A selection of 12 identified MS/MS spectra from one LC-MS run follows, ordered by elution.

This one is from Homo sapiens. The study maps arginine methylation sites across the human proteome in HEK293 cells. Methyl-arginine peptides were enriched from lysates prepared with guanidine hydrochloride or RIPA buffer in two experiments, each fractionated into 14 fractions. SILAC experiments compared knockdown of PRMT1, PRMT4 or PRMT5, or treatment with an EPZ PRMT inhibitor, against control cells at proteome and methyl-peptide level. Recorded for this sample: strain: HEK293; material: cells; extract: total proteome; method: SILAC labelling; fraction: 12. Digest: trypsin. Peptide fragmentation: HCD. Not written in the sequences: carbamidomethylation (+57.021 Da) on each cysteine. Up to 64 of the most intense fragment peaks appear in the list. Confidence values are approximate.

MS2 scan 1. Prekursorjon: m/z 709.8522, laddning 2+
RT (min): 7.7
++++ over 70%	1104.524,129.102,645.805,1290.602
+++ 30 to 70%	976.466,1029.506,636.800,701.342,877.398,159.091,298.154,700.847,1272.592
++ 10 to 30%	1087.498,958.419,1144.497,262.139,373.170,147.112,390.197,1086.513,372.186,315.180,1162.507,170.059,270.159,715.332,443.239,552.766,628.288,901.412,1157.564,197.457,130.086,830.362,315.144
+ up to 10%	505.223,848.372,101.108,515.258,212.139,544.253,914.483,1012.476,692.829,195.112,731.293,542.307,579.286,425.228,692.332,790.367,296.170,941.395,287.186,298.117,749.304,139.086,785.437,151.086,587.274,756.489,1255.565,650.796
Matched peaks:
* 147.112 = y1+ +K
* 262.139 = y2+ +D
* 390.197 = y3+ +Q
* 505.223 = y4+ +D
* 790.367 = y6+ +RE
* 877.398 = y7+ +S
* 976.466 = y8+ +V
* 1104.524 = y9+ +Q
* 552.766 = y9++
* 1290.602 = y10+ +W
* 645.805 = y10++
* 315.180 = b2+ +KW
* 443.239 = b3+ +Q
* 542.307 = b4+ +V
* 785.437 = b6+ +SR
* 914.483 = b7+ +E
* 1029.506 = b8+ +D
* 515.258 = b8++
* 1157.564 = b9+ +Q
* 579.286 = b9++
* 1272.592 = b10+ +D
* 636.800 = b10++
* 129.102 = y1-H2O+
* 130.086 = y1-NH3+
* 372.186 = y3-H2O+
* 373.170 = y3-NH3+
* 1086.513 = y9-H2O+
* 1087.498 = y9-NH3+
* 544.253 = y9-NH3++
* 298.154 = b2-NH3+
* 425.228 = b3-H2O+
* 1012.476 = b8-NH3+
* 1255.565 = b10-NH3+
* 628.288 = b10-NH3++
* 101.108 = a1+
* 287.186 = a2+
* 700.847 = precursor-H2O++
* 701.342 = precursor-NH3++
* 315.144 = int WQ
* 159.091 = immonium W
Proposed sequence: KWQVSREDQDK (confidence 0.99)
Mods: none; Bond coverage: 10 of 10

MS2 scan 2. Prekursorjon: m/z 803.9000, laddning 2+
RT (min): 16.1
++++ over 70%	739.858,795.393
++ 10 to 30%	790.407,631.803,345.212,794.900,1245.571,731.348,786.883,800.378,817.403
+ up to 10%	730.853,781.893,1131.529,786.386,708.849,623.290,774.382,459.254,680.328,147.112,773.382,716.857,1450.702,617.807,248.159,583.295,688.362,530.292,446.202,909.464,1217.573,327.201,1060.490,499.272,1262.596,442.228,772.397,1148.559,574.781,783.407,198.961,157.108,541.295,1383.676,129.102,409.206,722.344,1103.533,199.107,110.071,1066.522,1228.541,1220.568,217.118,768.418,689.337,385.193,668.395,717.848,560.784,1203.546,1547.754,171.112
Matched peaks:
* 147.112 = y1+ +K
* 248.159 = y2+ +T
* 345.212 = y3+ +P
* 459.254 = y4+ +N
* 530.292 = y5+ +A
* 790.407 = y7+ +PY
* 1066.522 = y9+ +FE
* 1450.702 = y13+
* 385.193 = b4+
* 541.295 = b5+ +R
* 688.362 = b6+ +F
* 817.403 = b7+ +E
* 409.206 = b7++
* 1148.559 = b10+ +PYA
* 574.781 = b10++
* 1262.596 = b11+ +N
* 631.803 = b11++
* 680.328 = b12++ +P
* 730.853 = b13++ +T
* 129.102 = y1-H2O+
* 327.201 = y3-H2O+
* 442.228 = y4-NH3+
* 772.397 = y7-H2O+
* 773.382 = y7-NH3+
* 716.857 = y13-H2O++
* 800.378 = b7-NH3+
* 1060.490 = b9-NH3+
* 1131.529 = b10-NH3+
* 1245.571 = b11-NH3+
* 623.290 = b11-NH3++
* 722.344 = b13-NH3++
* 794.900 = precursor-H2O++
* 795.393 = precursor-NH3++
* 171.112 = int PT-CO
* 199.107 = int PT
* 446.202 = int PYAN
Proposed sequence: RGGNRFEPYANPTK (confidence 0.90)
Mods: none; Bond coverage: 10 of 13

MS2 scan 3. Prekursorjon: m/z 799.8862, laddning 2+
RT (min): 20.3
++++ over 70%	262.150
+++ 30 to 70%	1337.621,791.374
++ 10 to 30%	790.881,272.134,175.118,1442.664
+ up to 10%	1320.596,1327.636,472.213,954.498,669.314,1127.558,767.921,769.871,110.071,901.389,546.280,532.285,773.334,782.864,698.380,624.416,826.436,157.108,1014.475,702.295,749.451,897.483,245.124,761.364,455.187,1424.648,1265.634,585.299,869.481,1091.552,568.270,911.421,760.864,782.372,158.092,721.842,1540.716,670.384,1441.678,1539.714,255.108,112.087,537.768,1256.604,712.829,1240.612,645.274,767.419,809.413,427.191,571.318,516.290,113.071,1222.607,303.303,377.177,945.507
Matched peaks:
* 175.118 = y1+ +R
* 262.150 = y2+ +S
* 377.177 = y3+ +D
* 645.274 = y5+ +HM
* 702.295 = y6+ +G
* 773.334 = y7+ +A
* 901.389 = y8+ +Q
* 1014.475 = y9+ +I
* 1127.558 = y10+ +L
* 1256.604 = y11+ +E
* 1327.636 = y12+ +A
* 1442.664 = y13+ +D
* 721.842 = y13++
* 272.134 = b2+ +RD
* 472.213 = b4+ +AE
* 585.299 = b5+ +L
* 698.380 = b6+ +I
* 826.436 = b7+ +Q
* 897.483 = b8+ +A
* 954.498 = b9+ +G
* 1091.552 = b10+ +H
* 546.280 = b10++
* 1337.621 = b12+ +MD
* 669.314 = b12++
* 1424.648 = b13+ +S
* 712.829 = b13++
* 157.108 = y1-H2O+
* 158.092 = y1-NH3+
* 245.124 = y2-NH3+
* 255.108 = b2-NH3+
* 455.187 = b4-NH3+
* 568.270 = b5-NH3+
* 809.413 = b7-NH3+
* 537.768 = b10-NH3++
* 1320.596 = b12-NH3+
* 670.384 = a6+
* 869.481 = a8+
* 790.881 = precursor-H2O++
* 791.374 = precursor-NH3++
* 110.071 = immonium H
* 112.087 = immonium R-NH3
Proposed sequence: RDAELIQAGHMDSR (confidence 0.99)
Mods: none; Bond coverage: 13 of 13

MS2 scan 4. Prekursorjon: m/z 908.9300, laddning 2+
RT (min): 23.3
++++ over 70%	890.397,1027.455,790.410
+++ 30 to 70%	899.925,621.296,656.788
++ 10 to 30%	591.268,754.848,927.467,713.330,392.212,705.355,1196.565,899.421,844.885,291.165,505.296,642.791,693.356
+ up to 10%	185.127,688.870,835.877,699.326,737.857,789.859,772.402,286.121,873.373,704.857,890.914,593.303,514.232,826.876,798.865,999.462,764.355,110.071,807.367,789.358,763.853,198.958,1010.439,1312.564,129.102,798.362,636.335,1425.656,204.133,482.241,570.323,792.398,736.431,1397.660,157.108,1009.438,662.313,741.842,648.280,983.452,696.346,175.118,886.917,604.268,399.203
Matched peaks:
* 204.133 = y2+ +GK
* 291.165 = y3+ +S
* 392.212 = y4+ +T
* 505.296 = y5+ +L
* 636.335 = y6+ +M
* 693.356 = y7+ +G
* 790.410 = y8+ +P
* 927.467 = y9+ +H
* 1196.565 = y12+ +PGD
* 621.296 = b5+
* 890.397 = b8+ +PGD
* 1027.455 = b9+ +H
* 514.232 = b9++
* 591.268 = b11++ +PG
* 1312.564 = b12+ +M
* 656.788 = b12++
* 1425.656 = b13+ +L
* 713.330 = b13++
* 763.853 = b14++ +T
* 807.367 = b15++ +S
* 835.877 = b16++ +G
* 129.102 = y1-H2O+
* 772.402 = y8-H2O+
* 604.268 = b5-NH3+
* 873.373 = b8-NH3+
* 1009.438 = b9-H2O+
* 648.280 = b12-NH3++
* 754.848 = b14-H2O++
* 798.362 = b15-H2O++
* 826.876 = b16-H2O++
* 593.303 = a5+
* 999.462 = a9+
* 1397.660 = a13+
* 899.925 = precursor-H2O++
* 286.121 = int PGM
* 399.203 = int PGML
* 110.071 = immonium H
* 764.355 = b14++ isotope
* 798.865 = b15-H2O++ isotope
Proposed sequence: RTFSEPGDHPGMLTSGK (confidence 0.99)
Mods: none; Bond coverage: 10 of 16

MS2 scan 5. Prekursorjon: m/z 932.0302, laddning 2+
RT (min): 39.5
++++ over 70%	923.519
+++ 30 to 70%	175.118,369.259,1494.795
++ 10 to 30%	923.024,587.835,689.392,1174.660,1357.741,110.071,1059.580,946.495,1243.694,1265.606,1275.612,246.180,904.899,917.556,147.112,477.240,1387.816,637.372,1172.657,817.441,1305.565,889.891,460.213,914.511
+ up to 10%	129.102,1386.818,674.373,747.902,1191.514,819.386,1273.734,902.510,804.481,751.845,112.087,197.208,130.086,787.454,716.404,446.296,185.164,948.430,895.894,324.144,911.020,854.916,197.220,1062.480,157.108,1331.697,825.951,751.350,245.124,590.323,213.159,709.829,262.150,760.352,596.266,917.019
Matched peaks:
* 175.118 = y1+ +R
* 262.150 = y2+ +S
* 477.240 = y4+ +SQ
* 590.323 = y5+ +I
* 689.392 = y6+ +V
* 946.495 = y8+ +QE
* 1059.580 = y9+ +I
* 1172.657 = y10+ +L
* 1243.694 = y11+ +A
* 1357.741 = y12+ +N
* 1494.795 = y13+ +H
* 747.902 = y13++
* 825.951 = y14++ +R
* 213.159 = b2+ +VL
* 369.259 = b3+ +R
* 804.481 = b7+
* 917.556 = b8+ +I
* 1174.660 = b10+ +QE
* 587.835 = b10++
* 1273.734 = b11+ +V
* 637.372 = b11++
* 1386.818 = b12+ +I
* 157.108 = y1-H2O+
* 245.124 = y2-NH3+
* 460.213 = y4-NH3+
* 817.441 = y14-NH3++
* 674.373 = b6-NH3+
* 787.454 = b7-NH3+
* 185.164 = a2+
* 923.024 = precursor-H2O++
* 923.519 = precursor-NH3++
* 110.071 = immonium H
* 112.087 = immonium R-NH3
* 1387.816 = b12+ isotope
Proposed sequence: VLRHNALIQEVISQSR (confidence 0.99)
Mods: none; Bond coverage: 12 of 15

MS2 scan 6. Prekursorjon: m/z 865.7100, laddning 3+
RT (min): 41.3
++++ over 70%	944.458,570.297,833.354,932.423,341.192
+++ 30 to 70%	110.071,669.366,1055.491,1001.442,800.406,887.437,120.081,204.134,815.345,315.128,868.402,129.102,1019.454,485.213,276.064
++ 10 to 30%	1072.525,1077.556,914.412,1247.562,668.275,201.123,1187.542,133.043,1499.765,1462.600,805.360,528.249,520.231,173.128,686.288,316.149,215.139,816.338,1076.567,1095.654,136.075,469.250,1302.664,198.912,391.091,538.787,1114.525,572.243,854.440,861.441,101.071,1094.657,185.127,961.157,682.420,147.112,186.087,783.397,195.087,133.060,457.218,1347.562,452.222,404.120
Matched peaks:
* 147.112 = y1+ +K
* 204.134 = y2+ +G
* 341.192 = y3+ +H
* 469.250 = y4+ +Q
* 570.297 = y5+ +T
* 669.366 = y6+ +V
* 800.406 = y7+ +M
* 887.437 = y8+ +S
* 944.458 = y9+ +G
* 1072.525 = y10+ +Q
* 1187.542 = y11+ +D
* 1347.562 = y12+ +C
* 1462.600 = y13+ +D
* 485.213 = b4+
* 572.243 = b5+ +S
* 686.288 = b6+ +N
* 833.354 = b7+ +F
* 932.423 = b8+ +V
* 1019.454 = b9+ +S
* 1247.562 = b11+ +LD
* 129.102 = y1-H2O+
* 452.222 = y4-NH3+
* 528.249 = y10-NH3++
* 668.275 = b6-H2O+
* 815.345 = b7-H2O+
* 914.412 = b8-H2O+
* 1001.442 = b9-H2O+
* 1114.525 = b10-H2O+
* 457.218 = a4+
* 805.360 = a7+
* 173.128 = int SL-CO
* 186.087 = int QG
* 195.087 = int HG
* 201.123 = int SL
* 276.064 = int DC
* 316.149 = int SLD
* 391.091 = int DCD
* 404.120 = int CDQ
* 101.071 = immonium Q
* 110.071 = immonium H
* 120.081 = immonium F
* 133.043 = immonium C(cam)
Proposed sequence: EAFHSNFVSLDCDQGSMVTQHGK picked at isotope +1 (confidence 0.90)
Mods: only the fixed ones; Bond coverage: 19 of 22

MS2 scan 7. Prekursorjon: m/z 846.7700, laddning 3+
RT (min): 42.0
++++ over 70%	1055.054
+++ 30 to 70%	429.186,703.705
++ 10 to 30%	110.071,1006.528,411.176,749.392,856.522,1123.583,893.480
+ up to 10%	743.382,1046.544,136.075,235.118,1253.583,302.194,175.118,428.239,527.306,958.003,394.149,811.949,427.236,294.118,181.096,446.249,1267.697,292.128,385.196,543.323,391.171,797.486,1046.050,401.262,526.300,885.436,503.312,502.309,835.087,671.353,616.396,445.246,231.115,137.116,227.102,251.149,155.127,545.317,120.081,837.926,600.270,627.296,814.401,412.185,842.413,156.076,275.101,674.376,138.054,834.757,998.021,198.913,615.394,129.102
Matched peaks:
* 175.118 = y1+ +R
* 543.323 = y5+
* 856.522 = y8+ +ISL
* 1267.697 = y12+
* 811.949 = y16++
* 893.480 = y17++ +Y
* 958.003 = y18++ +E
* 1006.528 = y19++ +P
* 1055.054 = y20++ +P
* 703.705 = y20+++
* 1123.583 = y21++ +H
* 749.392 = y21+++
* 292.128 = b2+ +YQ
* 429.186 = b3+ +H
* 526.300 = y5-NH3+
* 998.021 = y19-NH3++
* 1046.050 = y20-H2O++
* 1046.544 = y20-NH3++
* 275.101 = b2-NH3+
* 411.176 = b3-H2O+
* 227.102 = int PE
* 235.118 = int HP
* 110.071 = immonium H
* 136.075 = immonium Y
* 527.306 = y5-NH3+ isotope
Proposed sequence: YQHPPEYGAARPAQDISLPLSAR picked at isotope +1 (confidence 0.90)
Mods: none; Bond coverage: 10 of 22

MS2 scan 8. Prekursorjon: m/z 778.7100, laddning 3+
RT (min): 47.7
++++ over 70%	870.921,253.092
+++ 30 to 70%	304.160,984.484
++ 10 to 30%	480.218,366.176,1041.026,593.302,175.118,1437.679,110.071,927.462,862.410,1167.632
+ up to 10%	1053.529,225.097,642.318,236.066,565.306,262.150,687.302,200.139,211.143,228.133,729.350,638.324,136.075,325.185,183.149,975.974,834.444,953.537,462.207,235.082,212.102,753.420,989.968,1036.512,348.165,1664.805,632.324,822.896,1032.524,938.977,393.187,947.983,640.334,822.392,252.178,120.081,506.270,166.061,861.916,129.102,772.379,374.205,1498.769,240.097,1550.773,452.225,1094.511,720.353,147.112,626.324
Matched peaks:
* 175.118 = y1+ +R
* 304.160 = y2+ +E
* 687.302 = y6+
* 720.353 = y13++
* 822.392 = y15++ +GF
* 870.921 = y16++ +P
* 927.462 = y17++ +L
* 984.484 = y18++ +N
* 1041.026 = y19++ +I
* 253.092 = b2+ +DH
* 366.176 = b3+ +I
* 480.218 = b4+ +N
* 593.302 = b5+ +L
* 1036.512 = y9-NH3+
* 861.916 = y16-H2O++
* 862.410 = y16-NH3++
* 975.974 = y18-NH3++
* 235.082 = b2-H2O+
* 348.165 = b3-H2O+
* 462.207 = b4-H2O+
* 225.097 = a2+
* 452.225 = a4+
* 565.306 = a5+
* 772.379 = precursor-H2O+++
* 183.149 = int LP-CO
* 200.139 = int IN-CO
* 211.143 = int LP
* 212.102 = int NP
* 228.133 = int IN
* 325.185 = int NLP
* 110.071 = immonium H
* 120.081 = immonium F
* 822.896 = y15++ isotope
Proposed sequence: DHINLPGFSGQNPLRGPNDER picked at isotope +1 (confidence 0.90)
Mods: none; Bond coverage: 9 of 20

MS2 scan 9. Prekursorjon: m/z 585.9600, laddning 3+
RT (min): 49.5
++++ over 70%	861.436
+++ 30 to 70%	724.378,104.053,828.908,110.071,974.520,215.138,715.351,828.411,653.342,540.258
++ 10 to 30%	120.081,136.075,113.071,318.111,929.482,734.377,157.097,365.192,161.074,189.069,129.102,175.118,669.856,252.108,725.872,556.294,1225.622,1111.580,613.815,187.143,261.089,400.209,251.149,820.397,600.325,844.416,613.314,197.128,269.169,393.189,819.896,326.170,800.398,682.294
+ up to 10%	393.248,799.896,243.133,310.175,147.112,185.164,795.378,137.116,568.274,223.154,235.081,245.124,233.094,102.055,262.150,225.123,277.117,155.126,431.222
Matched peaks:
* 175.118 = y1+ +R
* 262.150 = y2+ +S
* 393.189 = y3+ +M
* 540.258 = y4+ +F
* 653.342 = y5+ +L
* 724.378 = y6+ +A
* 861.436 = y7+ +H
* 431.222 = y7++
* 974.520 = y8+ +L
* 1111.580 = y9+ +H
* 556.294 = y9++
* 1225.622 = y10+ +N
* 613.314 = y10++
* 669.856 = y11++ +I
* 734.377 = y12++ +E
* 799.896 = y13++ +M
* 828.411 = y14++ +G
* 157.097 = b2+ +VG
* 245.124 = y2-NH3+
* 844.416 = y7-NH3+
* 819.896 = y14-NH3++
* 129.102 = a2+
* 161.074 = int GM-CO
* 189.069 = int GM
* 215.138 = int EI-CO
* 223.154 = int HL-CO
* 225.123 = int EI-H2O
* 233.094 = int ME-CO
* 243.133 = int EI
* 251.149 = int HL
* 252.108 = int NH
* 261.089 = int ME
* 318.111 = int GME
* 365.192 = int INH
* 102.055 = immonium E
* 104.053 = immonium M
* 110.071 = immonium H
* 120.081 = immonium F
* 613.815 = y10++ isotope
* 800.398 = y13++ isotope
* 820.397 = y14-NH3++ isotope
* 828.908 = y14++ isotope
Proposed sequence: VGMEINHLHALFMSR picked at isotope +1 (confidence 0.90)
Mods: none; Bond coverage: 14 of 14

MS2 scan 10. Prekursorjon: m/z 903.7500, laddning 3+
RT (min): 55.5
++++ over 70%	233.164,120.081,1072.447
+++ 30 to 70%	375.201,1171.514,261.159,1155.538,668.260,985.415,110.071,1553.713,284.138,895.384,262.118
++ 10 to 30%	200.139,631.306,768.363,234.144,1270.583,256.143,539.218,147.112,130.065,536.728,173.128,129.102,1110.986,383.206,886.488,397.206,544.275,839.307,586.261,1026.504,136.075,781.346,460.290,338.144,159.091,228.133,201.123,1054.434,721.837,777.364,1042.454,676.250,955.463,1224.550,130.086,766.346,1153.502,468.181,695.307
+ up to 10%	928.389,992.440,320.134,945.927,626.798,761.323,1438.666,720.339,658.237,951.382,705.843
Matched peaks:
* 147.112 = y1+ +K
* 234.144 = y2+ +S
* 397.206 = y3+ +Y
* 544.275 = y4+ +F
* 631.306 = y5+ +S
* 768.363 = y6+ +H
* 928.389 = y7+ +C
* 985.415 = y8+ +G
* 1072.447 = y9+ +S
* 536.728 = y9++
* 1171.514 = y10+ +V
* 586.261 = y10++
* 1270.583 = y11+ +V
* 1553.713 = y13+ +PW
* 777.364 = y13++
* 945.927 = y16++ +HAE
* 1110.986 = y19++ +SDQ
* 1224.550 = y21++ +NI
* 261.159 = b2+ +LF
* 375.201 = b3+ +N
* 955.463 = b8+
* 1026.504 = b9+ +A
* 1155.538 = b10+ +E
* 626.798 = b11++ +P
* 1438.666 = b12+ +W
* 129.102 = y1-H2O+
* 130.086 = y1-NH3+
* 1054.434 = y9-H2O+
* 1153.502 = y10-H2O+
* 233.164 = a2+
* 173.128 = int IS-CO
* 200.139 = int NI-CO
* 201.123 = int IS
* 228.133 = int NI
* 256.143 = int PW-CO
* 262.118 = int FN
* 284.138 = int PW
* 320.134 = int HAE-H2O
* 338.144 = int HAE
* 383.206 = int PWV
* 468.181 = int SDQH
* 110.071 = immonium H
* 120.081 = immonium F
* 136.075 = immonium Y
* 159.091 = immonium W
Proposed sequence: LFNISDQHAEPWVVSGCHSFYSK picked at isotope +1 (confidence 0.90)
Mods: only the fixed ones; Bond coverage: 19 of 22

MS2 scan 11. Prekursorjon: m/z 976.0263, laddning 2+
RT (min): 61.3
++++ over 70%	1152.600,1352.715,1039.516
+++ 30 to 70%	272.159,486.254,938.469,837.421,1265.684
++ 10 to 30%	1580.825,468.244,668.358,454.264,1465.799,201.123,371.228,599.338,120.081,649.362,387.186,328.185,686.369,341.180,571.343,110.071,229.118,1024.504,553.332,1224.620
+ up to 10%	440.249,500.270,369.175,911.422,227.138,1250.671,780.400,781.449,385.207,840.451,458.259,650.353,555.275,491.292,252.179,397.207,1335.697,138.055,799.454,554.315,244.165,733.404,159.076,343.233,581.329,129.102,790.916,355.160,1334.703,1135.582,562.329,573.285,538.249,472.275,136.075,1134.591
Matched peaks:
* 491.292 = y4+
* 562.329 = y5+ +A
* 649.362 = y6+ +S
* 780.400 = y7+ +M
* 837.421 = y8+ +G
* 938.469 = y9+ +T
* 1039.516 = y10+ +T
* 1152.600 = y11+ +L
* 1265.684 = y12+ +I
* 1352.715 = y13+ +S
* 1465.799 = y14+ +I
* 733.404 = y14++
* 1580.825 = y15+ +D
* 790.916 = y15++
* 840.451 = y16++ +V
* 159.076 = b2+ +TG
* 272.159 = b3+ +I
* 371.228 = b4+ +V
* 486.254 = b5+ +D
* 599.338 = b6+ +I
* 686.369 = b7+ +S
* 799.454 = b8+ +I
* 129.102 = y1-H2O+
* 1134.591 = y11-H2O+
* 1135.582 = y11-NH3+
* 1334.703 = y13-H2O+
* 1335.697 = y13-NH3+
* 468.244 = b5-H2O+
* 581.329 = b6-H2O+
* 668.358 = b7-H2O+
* 781.449 = b8-H2O+
* 244.165 = a3+
* 343.233 = a4+
* 458.259 = a5+
* 571.343 = a6+
* 201.123 = int IS
* 229.118 = int DI
* 328.185 = int IVD
* 385.207 = int GIVD
Proposed sequence: TGIVDISILTTGMSATSRK (confidence 0.99)
Mods: none; Bond coverage: 14 of 18

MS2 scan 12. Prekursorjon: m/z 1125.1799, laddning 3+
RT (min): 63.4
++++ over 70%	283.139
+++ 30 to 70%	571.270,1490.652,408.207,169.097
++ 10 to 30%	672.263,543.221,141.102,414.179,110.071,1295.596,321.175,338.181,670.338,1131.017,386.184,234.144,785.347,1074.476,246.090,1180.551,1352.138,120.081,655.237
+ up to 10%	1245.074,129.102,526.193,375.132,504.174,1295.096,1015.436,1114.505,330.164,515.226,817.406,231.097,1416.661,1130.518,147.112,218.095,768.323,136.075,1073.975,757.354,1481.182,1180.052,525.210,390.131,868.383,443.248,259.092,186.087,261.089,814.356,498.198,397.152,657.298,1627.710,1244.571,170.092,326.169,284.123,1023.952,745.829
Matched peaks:
* 147.112 = y1+ +K
* 234.144 = y2+ +S
* 321.175 = y3+ +S
* 408.207 = y4+ +S
* 571.270 = y5+ +Y
* 670.338 = y6+ +V
* 817.406 = y7+ +F
* 1490.652 = y13+
* 745.829 = y13++
* 1627.710 = y14+ +H
* 814.356 = y14++
* 1073.975 = y19++
* 1130.518 = y20++ +I
* 1180.052 = y21++ +V
* 1244.571 = y22++ +E
* 1295.096 = y23++ +T
* 169.097 = b2+ +PA
* 283.139 = b3+ +N
* 414.179 = b4+ +M
* 543.221 = b5+ +E
* 672.263 = b6+ +E
* 785.347 = b7+ +L
* 1015.436 = b9+ +TE
* 1114.505 = b10+ +V
* 129.102 = y1-H2O+
* 397.152 = b4-NH3+
* 525.210 = b5-H2O+
* 526.193 = b5-NH3+
* 655.237 = b6-NH3+
* 768.323 = b7-NH3+
* 868.383 = b8-H2O+
* 141.102 = a2+
* 386.184 = a4+
* 515.226 = a5+
* 757.354 = a7+
* 186.087 = int AN
* 218.095 = int NM-CO
* 231.097 = int TE
* 246.090 = int NM
* 259.092 = int EE
* 261.089 = int ME
* 330.164 = int TEV
* 375.132 = int NME
* 390.131 = int MEE
* 443.248 = int LTEV
* 504.174 = int NMEE
* 110.071 = immonium H
* 120.081 = immonium F
* 136.075 = immonium Y
* 1074.476 = y19++ isotope
* 1131.017 = y20++ isotope
* 1180.551 = y21++ isotope
* 1245.074 = y22++ isotope
* 1295.596 = y23++ isotope
Proposed sequence: PANMEELTEVITAAEFHPNSCNTFVYSSSK (confidence 0.99)
Mods: only the fixed ones; Bond coverage: 19 of 29